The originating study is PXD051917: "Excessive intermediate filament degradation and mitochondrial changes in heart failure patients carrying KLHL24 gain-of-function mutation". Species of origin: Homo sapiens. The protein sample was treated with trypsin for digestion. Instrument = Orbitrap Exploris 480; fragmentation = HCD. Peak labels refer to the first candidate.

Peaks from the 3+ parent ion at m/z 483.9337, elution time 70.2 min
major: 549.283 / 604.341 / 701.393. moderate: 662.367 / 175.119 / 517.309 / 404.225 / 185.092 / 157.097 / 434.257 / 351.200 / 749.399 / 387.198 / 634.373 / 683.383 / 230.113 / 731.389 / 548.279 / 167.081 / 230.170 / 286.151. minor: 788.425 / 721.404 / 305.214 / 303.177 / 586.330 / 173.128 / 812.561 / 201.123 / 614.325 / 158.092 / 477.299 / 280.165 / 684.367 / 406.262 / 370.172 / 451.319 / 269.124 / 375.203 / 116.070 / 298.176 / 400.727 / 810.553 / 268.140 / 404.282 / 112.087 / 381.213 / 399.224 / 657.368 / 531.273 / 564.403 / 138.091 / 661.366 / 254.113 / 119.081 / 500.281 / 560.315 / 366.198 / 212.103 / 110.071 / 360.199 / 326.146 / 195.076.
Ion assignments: 549.28: b2, 604.34: y5, 701.39: y6, 662.37: b3, 175.12: y1, 517.31: y4, 404.23: y3, 185.09: internal SP, 157.10: internal SP-CO, 434.26: b1, 351.20: y6++, 749.40: b4, 387.20: y3-NH3, 634.37: a3, 683.38: y6-H2O, 230.11: internal TQ, 731.39: b4-H2O, 167.08: internal SP-H2O, 286.15: y2-NH3, 788.43: y7, 721.40: a4, 305.21: whole tag, 303.18: y2, 586.33: y5-H2O, 173.13: internal LS-CO, 201.12: internal LS, 158.09: y1-NH3, 280.17: internal LSP-H2O, 684.37: y6-NH3, 406.26: a1, 298.18: internal LSP, 112.09: immonium R-NH3, 399.22: internal PSIT, 531.27: b2-H2O, 500.28: y4-NH3, 212.10: internal TQ-H2O
Putative IDs:
- [TMTpro]-EDLSPSITQR	confident
Monoisotopic mass: 1448.7796 Da; Mass error: -0.2 ppm; Share of listed intensity explained: 88%; Organism: Homo sapiens; Neutral mass: 1448.779 Da; Order not shown by the fragments: none